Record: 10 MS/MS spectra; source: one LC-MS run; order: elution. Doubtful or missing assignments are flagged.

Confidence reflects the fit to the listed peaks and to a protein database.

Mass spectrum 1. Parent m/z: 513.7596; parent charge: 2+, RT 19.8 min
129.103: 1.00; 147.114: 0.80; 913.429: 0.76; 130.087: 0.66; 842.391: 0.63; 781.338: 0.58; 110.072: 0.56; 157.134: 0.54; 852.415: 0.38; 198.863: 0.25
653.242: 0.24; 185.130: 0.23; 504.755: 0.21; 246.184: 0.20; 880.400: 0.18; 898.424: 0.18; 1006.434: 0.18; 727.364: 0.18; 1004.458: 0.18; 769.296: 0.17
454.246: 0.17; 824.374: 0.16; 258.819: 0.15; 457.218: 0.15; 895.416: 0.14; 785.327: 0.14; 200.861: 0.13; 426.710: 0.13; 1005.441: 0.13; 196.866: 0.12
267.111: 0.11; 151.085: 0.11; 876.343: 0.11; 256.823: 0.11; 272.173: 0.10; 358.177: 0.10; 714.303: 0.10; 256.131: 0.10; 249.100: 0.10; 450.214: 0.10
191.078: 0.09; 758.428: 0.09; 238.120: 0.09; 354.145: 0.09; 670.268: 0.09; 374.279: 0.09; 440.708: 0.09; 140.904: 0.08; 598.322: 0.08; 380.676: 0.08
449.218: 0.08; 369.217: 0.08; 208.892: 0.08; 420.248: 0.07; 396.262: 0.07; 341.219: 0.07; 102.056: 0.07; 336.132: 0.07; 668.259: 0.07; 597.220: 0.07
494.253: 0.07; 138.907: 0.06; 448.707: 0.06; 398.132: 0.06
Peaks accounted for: 147.114 y1 +K, 246.184 y2 +V, 374.279 y3 +K, 598.322 y5 +SD[Cation:Na], 727.364 y6 +E, 842.391 y7 +D, 913.429 y8 +A, 457.218 y8^2, 185.130 b2 +LA, 653.242 b6, 781.338 b7 +K, 880.400 b8 +V, 440.708 b8^2, 129.103 y1-18, 130.087 y1-17, 824.374 y7-18, 895.416 y8-18, 448.707 y8-17^2, 157.134 a2, 852.415 a8, 504.755 parent-18^2, 102.056 imm(E)
Possible identities:
#1 LADESDKVK + a sodium ion in place of a proton (+21.982 Da) (site open) [0.90]

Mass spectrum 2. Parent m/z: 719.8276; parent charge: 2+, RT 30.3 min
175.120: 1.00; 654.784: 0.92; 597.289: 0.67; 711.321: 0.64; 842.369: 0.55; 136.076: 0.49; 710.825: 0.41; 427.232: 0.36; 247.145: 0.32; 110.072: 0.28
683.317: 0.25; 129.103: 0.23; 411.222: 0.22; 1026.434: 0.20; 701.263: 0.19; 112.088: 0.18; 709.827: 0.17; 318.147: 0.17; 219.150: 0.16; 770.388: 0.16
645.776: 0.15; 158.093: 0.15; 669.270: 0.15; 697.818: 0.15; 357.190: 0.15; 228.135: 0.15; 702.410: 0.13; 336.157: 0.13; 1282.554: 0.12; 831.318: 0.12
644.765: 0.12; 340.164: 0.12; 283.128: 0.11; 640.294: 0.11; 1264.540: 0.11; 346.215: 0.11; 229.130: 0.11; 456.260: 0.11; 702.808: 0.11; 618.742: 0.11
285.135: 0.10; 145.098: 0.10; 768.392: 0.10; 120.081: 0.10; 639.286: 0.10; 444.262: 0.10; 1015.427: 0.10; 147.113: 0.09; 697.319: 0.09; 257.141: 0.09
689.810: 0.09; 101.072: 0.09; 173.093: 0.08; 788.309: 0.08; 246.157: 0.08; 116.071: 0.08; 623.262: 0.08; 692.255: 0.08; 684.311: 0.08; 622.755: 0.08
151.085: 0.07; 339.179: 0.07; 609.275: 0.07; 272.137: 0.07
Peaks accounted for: nothing assigned
Possible identities: unassigned

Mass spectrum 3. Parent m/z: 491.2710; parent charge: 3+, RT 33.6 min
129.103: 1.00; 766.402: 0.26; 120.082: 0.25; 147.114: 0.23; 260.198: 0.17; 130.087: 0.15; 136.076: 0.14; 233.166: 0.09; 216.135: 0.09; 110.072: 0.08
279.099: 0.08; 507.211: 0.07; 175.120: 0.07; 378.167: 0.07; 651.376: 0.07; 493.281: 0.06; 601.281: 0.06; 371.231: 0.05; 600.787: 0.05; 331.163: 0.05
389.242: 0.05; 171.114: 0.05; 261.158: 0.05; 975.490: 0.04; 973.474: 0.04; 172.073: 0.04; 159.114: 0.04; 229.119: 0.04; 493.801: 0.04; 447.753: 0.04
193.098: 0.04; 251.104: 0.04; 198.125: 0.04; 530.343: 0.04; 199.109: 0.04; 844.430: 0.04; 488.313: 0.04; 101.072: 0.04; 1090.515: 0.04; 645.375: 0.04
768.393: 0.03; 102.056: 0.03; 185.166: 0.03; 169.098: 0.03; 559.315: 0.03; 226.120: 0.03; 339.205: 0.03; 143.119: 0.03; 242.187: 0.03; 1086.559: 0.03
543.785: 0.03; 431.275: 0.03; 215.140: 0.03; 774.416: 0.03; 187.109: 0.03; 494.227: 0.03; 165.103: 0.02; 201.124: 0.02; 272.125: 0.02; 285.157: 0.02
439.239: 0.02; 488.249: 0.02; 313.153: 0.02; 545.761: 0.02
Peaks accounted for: 147.114 y1 +K, 261.158 y2 +N, 844.430 y7, 973.474 y8 +E, 1086.559 y9 +I, 543.785 y9^2, 272.125 b3 +VN[Deamidated]G, 129.103 y1-18, 130.087 y1-17, 187.109 a2, 102.056 imm(E)
Possible identities:
#1 VN[Deamidated]GIIETNRPDNK selected as M+1 [0.45]
#2 VNGIIETNRPDNK selected as M+2 [0.20]

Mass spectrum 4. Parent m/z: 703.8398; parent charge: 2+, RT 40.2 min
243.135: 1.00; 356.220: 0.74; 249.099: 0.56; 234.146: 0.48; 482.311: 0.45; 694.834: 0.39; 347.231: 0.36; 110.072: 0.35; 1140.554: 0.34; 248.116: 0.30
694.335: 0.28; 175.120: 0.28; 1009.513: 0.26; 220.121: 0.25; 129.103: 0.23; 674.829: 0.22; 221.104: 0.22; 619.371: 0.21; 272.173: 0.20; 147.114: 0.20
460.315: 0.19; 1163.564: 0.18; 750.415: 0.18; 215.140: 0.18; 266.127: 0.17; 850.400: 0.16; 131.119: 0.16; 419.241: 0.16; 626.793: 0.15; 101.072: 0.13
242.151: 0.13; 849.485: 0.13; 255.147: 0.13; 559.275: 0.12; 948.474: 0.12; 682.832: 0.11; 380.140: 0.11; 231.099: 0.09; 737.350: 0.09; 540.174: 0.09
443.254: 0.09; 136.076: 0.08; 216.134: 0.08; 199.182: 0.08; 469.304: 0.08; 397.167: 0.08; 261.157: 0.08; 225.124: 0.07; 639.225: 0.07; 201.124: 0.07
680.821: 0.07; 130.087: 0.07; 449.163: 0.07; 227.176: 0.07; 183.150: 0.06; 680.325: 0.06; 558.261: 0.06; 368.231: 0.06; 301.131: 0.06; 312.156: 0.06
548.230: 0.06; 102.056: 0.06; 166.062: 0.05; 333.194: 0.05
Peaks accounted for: 175.120 y1 +R, 272.173 y2 +P, 482.311 y4 +PL, 619.371 y5 +H, 750.415 y6 +M, 849.485 y7 +V, 1009.513 y8 +C[Carbamidomethyl], 1140.554 y9 +M, 266.127 b2 +QH, 397.167 b3 +M, 255.147 y2-17, 368.231 y3-17, 248.116 b2-18, 249.099 b2-17, 380.140 b3-17, 540.174 b4-17, 101.072 a1, 694.335 parent-18^2, 694.834 parent-17^2, 110.072 imm(H)
Possible identities:
#1 QHMC[Carbamidomethyl]VMHPLPR selected as M+1 [0.99]
Modified residues: carbamidomethylation on C4
Explained intensity: 40%
Source protein: Pyrimidine-specific carbamoyl phosphate synthase-aspartate carbamoyl transferase (URA2, A0A1D8PTD1)
Order not fixed by the main ion series: Q1-H2, P8-L9

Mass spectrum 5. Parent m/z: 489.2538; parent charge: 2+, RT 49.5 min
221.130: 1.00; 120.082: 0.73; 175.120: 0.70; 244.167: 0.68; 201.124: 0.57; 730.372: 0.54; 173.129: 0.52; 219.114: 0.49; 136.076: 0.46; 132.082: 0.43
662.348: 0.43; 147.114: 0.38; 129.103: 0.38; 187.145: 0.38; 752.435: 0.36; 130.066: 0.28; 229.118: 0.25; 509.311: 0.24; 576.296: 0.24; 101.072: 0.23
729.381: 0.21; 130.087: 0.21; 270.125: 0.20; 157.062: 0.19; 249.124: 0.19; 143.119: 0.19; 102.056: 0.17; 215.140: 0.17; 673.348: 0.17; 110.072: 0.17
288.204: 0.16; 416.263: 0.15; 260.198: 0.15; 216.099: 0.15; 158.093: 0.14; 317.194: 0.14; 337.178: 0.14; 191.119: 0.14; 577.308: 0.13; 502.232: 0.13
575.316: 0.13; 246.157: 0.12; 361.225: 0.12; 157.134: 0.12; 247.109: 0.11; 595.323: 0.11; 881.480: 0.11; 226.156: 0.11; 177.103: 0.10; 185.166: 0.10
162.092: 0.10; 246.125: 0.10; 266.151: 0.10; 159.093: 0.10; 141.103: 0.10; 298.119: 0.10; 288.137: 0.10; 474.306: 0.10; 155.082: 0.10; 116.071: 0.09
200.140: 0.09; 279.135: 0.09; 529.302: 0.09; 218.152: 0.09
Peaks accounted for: 147.114 y1 +K, 244.167 y2 +P, 529.302 y5 +N[Deamidated]GI, 729.381 y7 +AE, 249.124 b2 +TF, 129.103 y1-18, 130.087 y1-17, 226.156 y2-18, 221.130 a2, 102.056 imm(E), 120.082 imm(F)
Possible identities:
#1 TFAEN[Deamidated]GIPK [0.65]

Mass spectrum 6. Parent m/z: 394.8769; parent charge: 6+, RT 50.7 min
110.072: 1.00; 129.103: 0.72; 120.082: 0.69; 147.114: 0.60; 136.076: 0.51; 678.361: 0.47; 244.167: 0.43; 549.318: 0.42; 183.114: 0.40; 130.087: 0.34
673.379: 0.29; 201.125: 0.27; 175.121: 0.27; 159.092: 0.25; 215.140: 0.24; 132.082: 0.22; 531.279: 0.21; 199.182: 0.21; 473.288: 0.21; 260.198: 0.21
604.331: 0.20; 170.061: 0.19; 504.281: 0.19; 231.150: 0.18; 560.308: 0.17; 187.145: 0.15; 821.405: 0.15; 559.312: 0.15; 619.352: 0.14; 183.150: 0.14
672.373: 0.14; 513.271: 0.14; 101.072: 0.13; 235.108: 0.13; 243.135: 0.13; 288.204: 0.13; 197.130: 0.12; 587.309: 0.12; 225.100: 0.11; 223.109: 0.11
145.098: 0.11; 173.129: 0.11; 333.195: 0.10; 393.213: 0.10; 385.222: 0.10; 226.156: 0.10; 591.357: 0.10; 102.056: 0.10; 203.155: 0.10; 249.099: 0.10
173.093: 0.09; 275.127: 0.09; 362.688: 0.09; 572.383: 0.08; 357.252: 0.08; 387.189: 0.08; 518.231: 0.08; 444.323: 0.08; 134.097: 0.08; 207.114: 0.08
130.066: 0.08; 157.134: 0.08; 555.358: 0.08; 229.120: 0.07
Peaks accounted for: nothing assigned
Possible identities: not identified

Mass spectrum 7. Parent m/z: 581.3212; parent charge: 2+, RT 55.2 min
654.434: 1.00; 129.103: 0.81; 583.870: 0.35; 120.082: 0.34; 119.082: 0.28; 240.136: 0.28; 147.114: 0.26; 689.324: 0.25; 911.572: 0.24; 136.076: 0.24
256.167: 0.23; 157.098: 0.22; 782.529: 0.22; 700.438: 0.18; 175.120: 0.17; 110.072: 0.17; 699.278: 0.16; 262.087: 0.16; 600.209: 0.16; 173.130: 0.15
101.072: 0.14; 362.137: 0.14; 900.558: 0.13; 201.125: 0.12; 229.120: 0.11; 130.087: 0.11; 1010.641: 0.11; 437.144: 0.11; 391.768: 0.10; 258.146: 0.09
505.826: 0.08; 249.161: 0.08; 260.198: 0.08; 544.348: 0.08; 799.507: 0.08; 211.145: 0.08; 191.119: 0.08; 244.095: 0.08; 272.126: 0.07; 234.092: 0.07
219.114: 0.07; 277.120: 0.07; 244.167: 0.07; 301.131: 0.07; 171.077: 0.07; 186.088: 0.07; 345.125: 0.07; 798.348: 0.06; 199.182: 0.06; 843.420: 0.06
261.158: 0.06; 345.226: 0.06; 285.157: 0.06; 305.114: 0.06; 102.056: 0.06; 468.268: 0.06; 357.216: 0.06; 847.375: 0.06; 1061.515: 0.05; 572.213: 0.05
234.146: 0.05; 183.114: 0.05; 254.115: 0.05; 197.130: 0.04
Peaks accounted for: 147.114 y1 +K, 260.198 y2 +I, 544.348 y5 +GQV, 700.438 y7 +GV, 799.507 y8 +V, 900.558 y9 +T, 262.087 b2 +TC[Carbamidomethyl], 129.103 y1-18, 130.087 y1-17, 345.125 b3-18, 234.092 a2, 101.072 imm(Q)
Possible identities:
#1 TC[Carbamidomethyl]TVGVGQVIK [0.90]
Modified residues: carbamidomethylation on C2
Explained intensity: 24%
Source protein: FK506-binding protein 1 (RBP1, P28870)
Order not fixed by the main ion series: T1-C2, G5-V6, G7-V9

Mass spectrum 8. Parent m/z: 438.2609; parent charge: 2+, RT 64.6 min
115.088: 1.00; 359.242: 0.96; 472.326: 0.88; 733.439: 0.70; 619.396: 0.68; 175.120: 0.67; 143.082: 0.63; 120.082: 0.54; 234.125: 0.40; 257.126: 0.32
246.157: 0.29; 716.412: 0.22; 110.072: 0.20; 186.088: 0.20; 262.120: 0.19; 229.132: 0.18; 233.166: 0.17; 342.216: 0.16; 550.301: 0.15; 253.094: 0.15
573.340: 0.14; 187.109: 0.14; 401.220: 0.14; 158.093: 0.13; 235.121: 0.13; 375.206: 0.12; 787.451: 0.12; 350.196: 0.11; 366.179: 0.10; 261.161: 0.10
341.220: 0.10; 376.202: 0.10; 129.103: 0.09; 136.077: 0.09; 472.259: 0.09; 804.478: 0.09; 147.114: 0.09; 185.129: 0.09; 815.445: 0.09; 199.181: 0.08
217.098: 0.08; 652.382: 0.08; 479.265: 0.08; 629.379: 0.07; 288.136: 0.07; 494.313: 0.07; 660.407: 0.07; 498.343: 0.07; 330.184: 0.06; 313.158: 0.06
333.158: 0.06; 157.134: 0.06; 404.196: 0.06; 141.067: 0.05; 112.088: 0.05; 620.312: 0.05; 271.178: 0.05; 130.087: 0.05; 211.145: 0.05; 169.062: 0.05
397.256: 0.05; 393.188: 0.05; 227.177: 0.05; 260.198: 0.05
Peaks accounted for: 175.120 y1 +R, 246.157 y2 +A, 359.242 y3 +L, 472.326 y4 +I, 619.396 y5 +F, 733.439 y6 +N, 804.478 y7 +A, 143.082 b2 +AA, 257.126 b3 +N, 404.196 b4 +F, 158.093 y1-17, 342.216 y3-17, 716.412 y6-17, 787.451 y7-17, 115.088 a2, 229.132 a3, 376.202 a4, 157.134 internal LA-28, 185.129 internal LA, 186.088 internal AN, 199.181 internal IL-28, 227.177 internal IL, 233.166 internal FI-28, 234.125 internal NF-28, 261.161 internal FI, 262.120 internal NF, 333.158 internal ANF, 375.206 internal NFI, 112.088 imm(R-17), 120.082 imm(F)
Possible identities:
#1 AANFILAR [0.99]
Modified residues: none
Explained intensity: 76%
Source protein: Cytochrome b-c1 complex subunit 7, mitochondrial (QCR7, Q5ABS1)
Order not fixed by the main ion series: none

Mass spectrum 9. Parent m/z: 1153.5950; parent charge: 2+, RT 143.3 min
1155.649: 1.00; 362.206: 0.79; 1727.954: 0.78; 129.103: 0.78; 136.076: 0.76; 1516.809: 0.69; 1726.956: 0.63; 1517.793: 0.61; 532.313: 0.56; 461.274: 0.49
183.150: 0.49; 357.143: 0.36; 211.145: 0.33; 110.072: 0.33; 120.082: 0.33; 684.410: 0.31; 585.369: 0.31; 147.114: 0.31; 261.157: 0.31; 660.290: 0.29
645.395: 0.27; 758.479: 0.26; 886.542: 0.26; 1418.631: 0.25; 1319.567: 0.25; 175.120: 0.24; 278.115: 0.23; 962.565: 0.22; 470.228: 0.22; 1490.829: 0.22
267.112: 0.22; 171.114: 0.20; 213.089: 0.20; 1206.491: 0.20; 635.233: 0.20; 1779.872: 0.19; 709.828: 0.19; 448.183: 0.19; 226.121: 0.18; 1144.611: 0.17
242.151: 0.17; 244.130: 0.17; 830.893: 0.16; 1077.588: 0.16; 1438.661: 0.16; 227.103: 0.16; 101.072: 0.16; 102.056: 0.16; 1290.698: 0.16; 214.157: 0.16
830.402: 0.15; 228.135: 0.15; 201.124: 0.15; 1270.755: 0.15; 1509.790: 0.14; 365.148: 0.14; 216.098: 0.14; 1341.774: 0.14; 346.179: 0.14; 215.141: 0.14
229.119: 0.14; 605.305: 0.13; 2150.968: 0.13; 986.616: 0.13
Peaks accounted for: 147.114 y1 +K, 261.157 y2 +N, 362.206 y3 +T, 461.274 y4 +V, 532.313 y5 +A, 645.395 y6 +L, 758.479 y7 +L, 886.542 y8 +Q, 1270.755 y12, 1341.774 y13 +A, 211.145 b2 +LP, 470.228 b5 +SGD, 129.103 y1-18, 244.130 y2-17, 183.150 a2, 357.143 internal PSGD, 635.233 internal PSGDYD, 101.072 imm(Q), 136.076 imm(Y)
Possible identities:
#1 LPSGDYDDTAGN[Deamidated]LVQLLAVTNK selected as M+1 [0.50]
#2 LPSGDYDDTAGNLVQLLAVTNK selected as M+2 [0.30]
#3 LPSGDYDDTAGNLVQ[Deamidated]LLAVTNK selected as M+1 [0.05]
Source protein: Cullin-associated NEDD8-dissociated protein 1 (TIP120, Q5ADW3)

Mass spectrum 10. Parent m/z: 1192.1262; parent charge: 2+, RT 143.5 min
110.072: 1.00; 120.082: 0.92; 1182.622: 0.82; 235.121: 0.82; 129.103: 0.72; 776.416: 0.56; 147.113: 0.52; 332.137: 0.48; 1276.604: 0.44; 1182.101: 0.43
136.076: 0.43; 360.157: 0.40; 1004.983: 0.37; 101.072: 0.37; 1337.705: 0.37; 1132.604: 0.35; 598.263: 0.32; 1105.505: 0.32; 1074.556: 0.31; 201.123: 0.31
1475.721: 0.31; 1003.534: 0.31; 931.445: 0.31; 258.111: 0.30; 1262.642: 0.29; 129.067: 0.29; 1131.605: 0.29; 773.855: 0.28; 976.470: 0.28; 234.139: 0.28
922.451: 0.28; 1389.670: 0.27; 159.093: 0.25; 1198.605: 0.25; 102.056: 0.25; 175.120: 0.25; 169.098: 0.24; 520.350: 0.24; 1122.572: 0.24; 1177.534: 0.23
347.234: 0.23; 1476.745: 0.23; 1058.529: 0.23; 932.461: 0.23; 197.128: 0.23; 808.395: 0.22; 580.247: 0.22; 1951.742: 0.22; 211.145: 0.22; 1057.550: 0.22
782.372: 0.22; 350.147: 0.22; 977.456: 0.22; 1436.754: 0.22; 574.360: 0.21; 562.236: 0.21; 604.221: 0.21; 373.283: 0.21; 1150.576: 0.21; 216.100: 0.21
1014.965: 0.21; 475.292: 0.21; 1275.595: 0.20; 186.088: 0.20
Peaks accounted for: 147.113 y1 +K, 373.283 y3 +LL, 520.350 y4 +F, 1337.705 y11, 1436.754 y12 +V, 1122.572 y19^2, 235.121 b2 +HP, 350.147 b3 +D, 598.263 b5 +FT, 808.395 b7 +PI, 782.372 b13^2, 931.445 b16^2 +IGQ, 1004.983 b17^2 +F, 129.103 y1-18, 332.137 b3-18, 580.247 b5-18, 773.855 b13-17^2, 922.451 b16-18^2, 1182.101 parent-18^2, 1182.622 parent-17^2, 186.088 internal GQ, 211.145 internal PI, 360.157 internal PDF, 101.072 imm(Q), 102.056 imm(E), 110.072 imm(H), 120.082 imm(F)
Possible identities:
#1 HPDFTPIHVNEFEIGQFLLK selected as M+2 [0.99]
Modified residues: none
Explained intensity: 52%
Source protein: Small ribosomal subunit protein mS29 (CAALFM_C602370CA, A0A1D8PPW1)
Order not fixed by the main ion series: F4-T5, P6-I7, N10-E13, I14-Q16

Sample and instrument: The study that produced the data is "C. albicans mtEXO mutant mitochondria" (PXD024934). This sample is of Candida albicans origin. Conditions of this sample: material: isolated mitochondria; extract: FASP trypsin digest. Proteolytic enzyme: trypsin. The spectra come from LTQ Orbitrap Elite, and fragmentation was by HCD.